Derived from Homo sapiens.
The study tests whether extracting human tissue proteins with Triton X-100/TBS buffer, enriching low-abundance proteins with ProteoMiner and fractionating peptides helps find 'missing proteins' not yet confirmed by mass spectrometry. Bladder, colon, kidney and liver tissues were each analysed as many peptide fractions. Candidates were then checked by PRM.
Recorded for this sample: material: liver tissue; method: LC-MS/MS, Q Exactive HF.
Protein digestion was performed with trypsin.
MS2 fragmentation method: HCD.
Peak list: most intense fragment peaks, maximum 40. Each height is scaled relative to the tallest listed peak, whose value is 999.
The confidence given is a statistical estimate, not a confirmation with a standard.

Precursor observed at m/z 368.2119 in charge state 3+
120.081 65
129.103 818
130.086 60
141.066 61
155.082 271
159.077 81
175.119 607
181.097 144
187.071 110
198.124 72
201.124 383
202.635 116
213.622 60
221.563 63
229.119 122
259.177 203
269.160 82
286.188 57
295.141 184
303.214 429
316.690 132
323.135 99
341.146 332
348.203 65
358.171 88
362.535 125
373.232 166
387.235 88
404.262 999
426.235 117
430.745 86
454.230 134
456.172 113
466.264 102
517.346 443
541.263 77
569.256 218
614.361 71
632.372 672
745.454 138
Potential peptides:
- (carb)-KADIDLTKR, 0.99
Calculated mass: 1101.6142 Da | Backbone bonds with an ion: 8 of 8 | Protein's organism: Homo sapiens | Measured neutral mass: 1101.614 Da | Residues whose order the peaks leave open: none
Matched peaks: 404.262 -> y3; 632.372 -> y5; 175.119 -> y1; 517.346 -> y4; 303.214 -> y2; 201.124 -> int(DI-CO); 341.146 -> b3-NH3; 569.256 -> b5-NH3; 259.177 -> y4 2+; 373.232 -> y6 2+; 745.454 -> y6; 454.230 -> b4-NH3; 316.690 -> y5 2+; 362.535 -> parent-NH3 3+; 229.119 -> int(DI); 202.635 -> y3 2+; 187.071 -> int(AD); 466.264 -> y8 2+; 358.171 -> b3; 387.235 -> y3-NH3; 430.745 -> y7 2+; 159.077 -> int(AD-CO); 614.361 -> y5-H2O; 286.188 -> y2-NH3